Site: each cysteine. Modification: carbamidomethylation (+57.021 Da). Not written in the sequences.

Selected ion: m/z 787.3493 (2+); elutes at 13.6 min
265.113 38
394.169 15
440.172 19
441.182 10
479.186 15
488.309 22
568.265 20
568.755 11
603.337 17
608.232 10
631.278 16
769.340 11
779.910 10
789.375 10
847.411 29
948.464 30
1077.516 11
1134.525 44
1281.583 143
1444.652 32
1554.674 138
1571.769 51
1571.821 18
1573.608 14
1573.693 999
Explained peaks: 479.186 b4-H2O, 603.337 y5, 608.232 b5-H2O, 847.411 y7, 948.464 y8, 1077.516 y9, 1134.525 y10, 1281.583 y11, 1444.652 y12, 1573.693 precursor
Rank 1: EYFGETN(deam)EDVNKK, 95%
Bond coverage: 7 of 12
Neutral mass: 1572.684 Da
Stretches of unproven order: N7-E8, D9-K13

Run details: Digestion was done with trypsin.